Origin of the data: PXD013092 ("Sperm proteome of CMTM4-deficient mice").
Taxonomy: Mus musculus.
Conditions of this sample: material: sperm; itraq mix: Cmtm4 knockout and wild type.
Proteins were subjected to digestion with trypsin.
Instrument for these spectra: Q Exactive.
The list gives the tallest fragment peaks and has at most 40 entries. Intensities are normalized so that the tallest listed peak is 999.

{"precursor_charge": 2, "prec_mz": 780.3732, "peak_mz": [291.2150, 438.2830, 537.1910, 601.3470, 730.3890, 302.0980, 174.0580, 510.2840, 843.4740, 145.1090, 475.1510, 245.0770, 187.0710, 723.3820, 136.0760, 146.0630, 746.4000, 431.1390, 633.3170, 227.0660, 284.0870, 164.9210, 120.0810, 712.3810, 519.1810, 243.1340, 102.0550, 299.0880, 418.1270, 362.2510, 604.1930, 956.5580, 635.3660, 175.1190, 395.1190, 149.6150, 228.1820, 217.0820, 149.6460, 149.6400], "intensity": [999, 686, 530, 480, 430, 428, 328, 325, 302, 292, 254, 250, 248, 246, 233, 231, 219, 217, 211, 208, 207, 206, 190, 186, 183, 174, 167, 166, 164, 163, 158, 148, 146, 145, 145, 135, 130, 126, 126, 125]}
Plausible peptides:
* [+42.0106]-MEDGELIEYFK[+144.1021] (confidence 99%)
PTMs: acetylation on the N-terminus and an iTRAQ 4-plex tag on K11
Formula: C68[13C]3H106N13[15N]O23S
Calculated monoisotopic mass: 1558.7347 Da
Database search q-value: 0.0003
Protein: Translation initiation factor eIF2B subunit alpha (Eif2b1, Q99LC8)
Position in protein: 1-11
Species: Mus musculus
Measured neutral mass: 1558.732 Da
Peak identities: 102.0550 is Imm-E; 120.0810 is Imm-F; 136.0760 is Imm-Y; 145.1090 is cleaved tag; 146.0630 is a1; 174.0580 is b1; 187.0710 is internal GE; 217.0820 is internal ED-CO; 227.0660 is internal ED-H2O; 243.1340 is internal EL; 245.0770 is internal ED; 284.0870 is internal EDG-H2O; 291.2150 is y1; 302.0980 is internal EDG; 418.1270 is b3; 431.1390 is internal EDGE; 438.2830 is y2; 475.1510 is b4; 601.3470 is y3; 604.1930 is b5; 712.3810 is y4-H2O; 730.3890 is y4; 843.4740 is y5; 956.5580 is y6